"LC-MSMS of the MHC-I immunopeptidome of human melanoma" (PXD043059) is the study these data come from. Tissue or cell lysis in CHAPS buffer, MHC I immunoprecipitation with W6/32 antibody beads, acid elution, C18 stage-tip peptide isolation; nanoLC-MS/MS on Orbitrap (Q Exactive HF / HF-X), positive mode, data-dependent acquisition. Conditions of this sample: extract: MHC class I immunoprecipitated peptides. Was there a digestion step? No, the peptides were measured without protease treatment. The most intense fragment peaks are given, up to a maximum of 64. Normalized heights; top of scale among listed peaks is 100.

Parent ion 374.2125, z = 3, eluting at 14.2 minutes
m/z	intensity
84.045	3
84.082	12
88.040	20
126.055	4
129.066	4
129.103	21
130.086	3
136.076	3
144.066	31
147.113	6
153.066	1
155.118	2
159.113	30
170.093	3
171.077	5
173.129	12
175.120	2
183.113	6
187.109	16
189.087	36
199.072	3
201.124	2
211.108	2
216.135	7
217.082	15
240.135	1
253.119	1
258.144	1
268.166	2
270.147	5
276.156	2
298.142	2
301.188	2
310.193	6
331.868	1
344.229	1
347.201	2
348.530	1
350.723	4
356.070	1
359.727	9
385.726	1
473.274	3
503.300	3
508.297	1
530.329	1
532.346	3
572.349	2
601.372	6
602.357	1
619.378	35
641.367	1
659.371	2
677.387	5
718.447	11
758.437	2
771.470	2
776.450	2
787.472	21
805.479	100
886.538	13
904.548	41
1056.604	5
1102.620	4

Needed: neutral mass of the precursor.
With 1.00728 as the proton mass, (m/z − 1.00728) × 3 = 1119.616 Da.

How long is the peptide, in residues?
Peptide length = 10 residues.

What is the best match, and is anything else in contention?
DTVSVSKKEK
Probability correct: 99%
Alternative assignments: nothing close

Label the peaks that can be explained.
147.113 y1, 276.156 y2, 532.346 y4, 619.378 y5, 310.193 y5 2+, 718.447 y6, 359.727 y6 2+, 805.479 y7, 904.548 y8, 503.300 y9 2+, 217.082 b2, 129.103 y1-H2O, 130.086 y1-NH3, 258.144 y2-H2O, 601.372 y5-H2O, 602.357 y5-NH3, 301.188 y5-H2O 2+, 350.723 y6-H2O 2+, 787.472 y7-H2O, 886.538 y8-H2O, 199.072 b2-H2O, 298.142 b3-H2O, 88.040 a1, 189.087 a2, 159.113 internal VS-CO, 173.129 internal TV-CO, 183.113 internal TV-H2O, 187.109 internal VS, 201.124 internal TV, 216.135 internal SK, 344.229 internal SKK, 473.274 internal SKKE, 84.045 E-H2O immonium, 84.082 K-NH3 immonium

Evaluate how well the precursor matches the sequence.
The error is +1.9 ppm relative to the theoretical m/z of 374.2118.

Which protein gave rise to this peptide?
Splicing factor 3B subunit 2 (SF3B2, Q13435), residues 314 to 323.

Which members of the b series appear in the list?
b2.

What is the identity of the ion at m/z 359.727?
The ion y6 2+ gives the peak at m/z 359.727; it corresponds to the last 6 residues (VSKKEK), charge 2+.